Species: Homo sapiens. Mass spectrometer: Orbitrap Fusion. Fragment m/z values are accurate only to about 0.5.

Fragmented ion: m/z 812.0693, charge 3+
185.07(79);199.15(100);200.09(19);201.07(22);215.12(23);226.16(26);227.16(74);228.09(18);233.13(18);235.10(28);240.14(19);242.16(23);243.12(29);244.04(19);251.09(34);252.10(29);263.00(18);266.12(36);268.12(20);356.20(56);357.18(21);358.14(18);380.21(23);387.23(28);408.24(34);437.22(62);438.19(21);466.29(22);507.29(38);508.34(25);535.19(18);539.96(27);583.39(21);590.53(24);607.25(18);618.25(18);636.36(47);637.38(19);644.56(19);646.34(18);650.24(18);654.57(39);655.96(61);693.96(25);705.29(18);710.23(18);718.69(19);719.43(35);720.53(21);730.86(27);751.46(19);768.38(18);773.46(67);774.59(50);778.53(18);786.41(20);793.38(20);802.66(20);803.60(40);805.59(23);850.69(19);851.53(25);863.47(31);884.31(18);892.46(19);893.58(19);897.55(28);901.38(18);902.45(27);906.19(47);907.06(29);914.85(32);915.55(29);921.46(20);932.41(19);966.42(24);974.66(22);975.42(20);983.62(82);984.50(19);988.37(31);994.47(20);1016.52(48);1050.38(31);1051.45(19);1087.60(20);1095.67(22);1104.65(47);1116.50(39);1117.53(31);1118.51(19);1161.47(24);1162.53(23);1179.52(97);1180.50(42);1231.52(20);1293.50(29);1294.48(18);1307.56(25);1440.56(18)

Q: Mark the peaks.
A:
185.07,y1 +R[Label:13C(6)15N(4)]
408.24,y3 +SK[Label:13C(6)15N(2)]
507.29,y4 +V
636.36,y5 +E
773.46,y6 +H
387.23,y6^2+
902.45,y7 +E
1016.52,y8 +N
1179.52,y9 +Y
590.53,y9^2+
786.41,y12^2+ +MFN
914.85,y14^2+ +QE
983.62,y15^2+ +H
655.96,y15^3+
693.96,y16^3+ +I
1104.65,y17^2+ +E
227.16,b2 +II
356.20,b3 +E
863.47,b7
994.47,b8 +M
1116.50,b18-H2O^2+
199.15,a2
637.38,y5 iso1
1180.50,y9 iso1

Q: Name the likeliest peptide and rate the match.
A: IIEIHQEMFNYNEHEVSK[Label:13C(6)15N(2)]R[Label:13C(6)15N(4)], high, 99%

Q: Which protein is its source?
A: Pre-mRNA-processing factor 39 (PRPF39, Q86UA1), residues 313 to 331.